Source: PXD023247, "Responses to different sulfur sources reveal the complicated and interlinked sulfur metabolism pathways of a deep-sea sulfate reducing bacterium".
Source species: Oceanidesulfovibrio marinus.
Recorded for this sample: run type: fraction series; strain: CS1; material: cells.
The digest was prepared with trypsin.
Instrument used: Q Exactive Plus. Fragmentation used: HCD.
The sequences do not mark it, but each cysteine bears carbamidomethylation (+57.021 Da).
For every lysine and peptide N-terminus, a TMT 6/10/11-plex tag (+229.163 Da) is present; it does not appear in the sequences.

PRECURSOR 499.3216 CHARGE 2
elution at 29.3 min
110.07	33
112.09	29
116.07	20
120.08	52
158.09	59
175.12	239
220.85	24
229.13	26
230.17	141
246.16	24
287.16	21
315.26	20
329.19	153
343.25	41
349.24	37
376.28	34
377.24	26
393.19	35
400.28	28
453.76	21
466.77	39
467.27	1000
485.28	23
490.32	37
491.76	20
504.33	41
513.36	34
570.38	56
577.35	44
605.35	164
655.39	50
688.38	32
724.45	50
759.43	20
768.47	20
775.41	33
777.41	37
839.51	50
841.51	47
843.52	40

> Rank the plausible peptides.
LGIGPGVR - 0.99

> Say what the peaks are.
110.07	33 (none)
112.09	29 (Imm-R-17)
116.07	20 (none)
120.08	52 (none)
158.09	59 (y1-17)
175.12	239 (y1)
220.85	24 (none)
229.13	26 (none)
230.17	141 (tag ion)
246.16	24 (none)
287.16	21 (none)
315.26	20 (a1)
329.19	153 (none)
343.25	41 (b1)
349.24	37 (none)
376.28	34 (none)
377.24	26 (none)
393.19	35 (none)
400.28	28 (b2)
453.76	21 (none)
466.77	39 (none)
467.27	1000 (none)
485.28	23 (y5)
490.32	37 (precursor-18^2)
491.76	20 (none)
504.33	41 (none)
513.36	34 (b3)
570.38	56 (b4)
577.35	44 (none)
605.35	164 (none)
655.39	50 (y7)
688.38	32 (none)
724.45	50 (b6)
759.43	20 (none)
768.47	20 (none)
775.41	33 (none)
777.41	37 (none)
839.51	50 (none)
841.51	47 (none)
843.52	40 (none)

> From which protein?
tRNA (adenine(58)-N(1))-methyltransferase TrmI (DQK91_10115, A0A6P1ZGX2), residues 92 to 99.